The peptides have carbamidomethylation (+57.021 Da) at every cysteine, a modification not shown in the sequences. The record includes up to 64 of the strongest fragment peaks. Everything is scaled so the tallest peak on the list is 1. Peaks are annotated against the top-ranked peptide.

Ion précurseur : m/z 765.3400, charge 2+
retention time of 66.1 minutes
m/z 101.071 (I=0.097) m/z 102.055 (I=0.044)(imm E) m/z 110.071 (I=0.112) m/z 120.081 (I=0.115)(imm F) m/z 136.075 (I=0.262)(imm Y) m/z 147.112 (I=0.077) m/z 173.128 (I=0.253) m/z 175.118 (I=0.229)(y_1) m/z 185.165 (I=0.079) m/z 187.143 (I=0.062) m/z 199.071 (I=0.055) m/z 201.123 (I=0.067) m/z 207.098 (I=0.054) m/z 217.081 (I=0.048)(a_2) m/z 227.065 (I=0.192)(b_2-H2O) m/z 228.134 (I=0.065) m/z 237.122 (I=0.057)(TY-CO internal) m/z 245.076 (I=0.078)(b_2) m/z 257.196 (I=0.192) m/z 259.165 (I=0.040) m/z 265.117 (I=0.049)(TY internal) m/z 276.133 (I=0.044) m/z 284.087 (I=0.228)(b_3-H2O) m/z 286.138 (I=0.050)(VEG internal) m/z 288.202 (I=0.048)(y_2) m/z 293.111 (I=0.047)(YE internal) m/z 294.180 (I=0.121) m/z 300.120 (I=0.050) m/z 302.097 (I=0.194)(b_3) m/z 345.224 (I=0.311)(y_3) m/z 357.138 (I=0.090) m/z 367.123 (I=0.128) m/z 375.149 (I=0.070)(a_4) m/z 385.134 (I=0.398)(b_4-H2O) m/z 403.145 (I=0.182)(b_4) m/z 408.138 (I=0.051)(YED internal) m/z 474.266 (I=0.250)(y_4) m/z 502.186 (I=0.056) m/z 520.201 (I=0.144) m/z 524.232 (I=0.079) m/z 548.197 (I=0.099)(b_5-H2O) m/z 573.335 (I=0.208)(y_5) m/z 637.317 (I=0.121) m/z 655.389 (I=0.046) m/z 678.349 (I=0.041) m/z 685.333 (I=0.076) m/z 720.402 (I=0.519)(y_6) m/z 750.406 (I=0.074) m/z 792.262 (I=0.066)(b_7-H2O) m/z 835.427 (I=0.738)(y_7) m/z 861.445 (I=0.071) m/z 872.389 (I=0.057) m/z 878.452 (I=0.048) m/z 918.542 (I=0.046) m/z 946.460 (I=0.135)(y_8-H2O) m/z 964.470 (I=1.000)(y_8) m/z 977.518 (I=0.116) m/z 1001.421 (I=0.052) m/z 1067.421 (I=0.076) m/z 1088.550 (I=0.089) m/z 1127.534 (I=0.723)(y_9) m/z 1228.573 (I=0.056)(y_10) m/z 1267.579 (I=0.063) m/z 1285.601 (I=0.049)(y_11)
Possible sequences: {"(+27.99)-DTGTYEDFVEGLR": "strong, 90%"}
Chemical formula: C66H96N16O26 | Monoisotopic mass: 1528.6682 Da | Backbone bonds with an ion: 11 of 12 | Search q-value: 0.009 | Protein's organism: Mus musculus | Residues the ladder does not order: D1-T2

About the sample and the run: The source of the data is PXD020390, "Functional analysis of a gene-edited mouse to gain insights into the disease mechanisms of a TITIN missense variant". The sample was prepared from Mus musculus. The study characterises a CRISPR-edited mouse carrying the titin A178D missense variant, which is linked to non-compaction and dilated cardiomyopathy, to find the disease mechanism. Unsupervised proteomics compared hearts from wild-type and homozygous A178D littermates, with the myofilament and cytoplasmic protein fractions analysed separately. Sample conditions: material: heart. Enzymatic digestion was performed using trypsin. MS instrument: Q Exactive.